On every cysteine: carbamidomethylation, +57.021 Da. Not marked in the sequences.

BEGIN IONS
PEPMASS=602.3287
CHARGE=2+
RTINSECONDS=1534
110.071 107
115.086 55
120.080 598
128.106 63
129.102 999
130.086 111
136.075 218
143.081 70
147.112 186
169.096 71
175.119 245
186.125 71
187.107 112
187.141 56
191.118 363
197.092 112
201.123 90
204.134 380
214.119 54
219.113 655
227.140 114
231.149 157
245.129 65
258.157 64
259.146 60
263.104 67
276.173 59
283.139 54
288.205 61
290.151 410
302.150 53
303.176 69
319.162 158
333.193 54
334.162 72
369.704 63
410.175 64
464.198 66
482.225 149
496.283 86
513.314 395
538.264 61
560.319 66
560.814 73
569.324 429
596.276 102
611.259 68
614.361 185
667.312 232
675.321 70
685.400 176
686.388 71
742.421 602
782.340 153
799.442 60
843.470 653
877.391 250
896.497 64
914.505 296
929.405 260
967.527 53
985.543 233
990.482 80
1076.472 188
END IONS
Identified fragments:
175.119  y1
303.176  y3
513.314  y5
614.361  y6
685.400  y7
742.421  y8
843.470  y9
914.505  y10
985.543  y11
219.113  b2
290.151  b3
496.283  y5-NH3
896.497  y10-H2O
967.527  y11-H2O
191.118  a2
115.086  internal AA-CO
143.081  internal AA
214.119  internal AAA
120.080  immonium F
Peptide: FAAATGATPIAGR [very strong, 99%]
PTMs: none
Bonds covered: 9 of 12
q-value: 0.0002
From protein: Small ribosomal subunit protein uS2 (Rpsa, P14206)
Precursor neutral mass: 1202.643 Da

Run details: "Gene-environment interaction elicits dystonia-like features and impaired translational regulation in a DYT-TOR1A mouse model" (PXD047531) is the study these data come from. Species of origin: Mus musculus. The sample: material: cerebral cortex; treatment: naive (no nerve injury); fraction: 5. Proteins were cut into peptides with trypsin. MS instrument: Orbitrap Fusion | fragmentation: HCD.